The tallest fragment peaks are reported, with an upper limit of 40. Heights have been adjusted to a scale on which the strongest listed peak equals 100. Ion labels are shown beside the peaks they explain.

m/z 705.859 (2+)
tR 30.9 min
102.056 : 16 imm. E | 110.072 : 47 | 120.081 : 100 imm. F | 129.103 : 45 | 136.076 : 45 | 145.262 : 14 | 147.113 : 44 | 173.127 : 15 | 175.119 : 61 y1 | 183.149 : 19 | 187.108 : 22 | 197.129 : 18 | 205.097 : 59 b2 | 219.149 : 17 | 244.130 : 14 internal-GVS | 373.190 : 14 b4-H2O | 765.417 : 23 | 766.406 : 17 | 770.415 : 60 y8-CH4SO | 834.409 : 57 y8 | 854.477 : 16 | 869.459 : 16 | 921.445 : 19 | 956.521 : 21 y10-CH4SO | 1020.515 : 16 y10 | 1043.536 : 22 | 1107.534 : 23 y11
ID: FGVSSVAEAM(ox)ALGR (confidence 90%)
Bond coverage: 5 of 13
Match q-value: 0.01
Protein: DNA polymerase delta catalytic subunit (POLD1, P28340)
Protein positions: 763-776
Measured neutral mass: 1409.703 Da
Order taken from the database: F1-G2, S5-V6, A7-G13

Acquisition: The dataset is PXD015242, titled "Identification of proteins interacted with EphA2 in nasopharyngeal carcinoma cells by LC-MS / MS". In terms of species, the sample is from Homo sapiens. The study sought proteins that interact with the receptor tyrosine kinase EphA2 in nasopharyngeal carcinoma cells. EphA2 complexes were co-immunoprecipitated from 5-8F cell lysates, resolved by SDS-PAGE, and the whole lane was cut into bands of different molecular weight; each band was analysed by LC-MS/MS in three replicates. Enzyme used for proteolysis: trypsin. Acquisition: HCD on Q Exactive.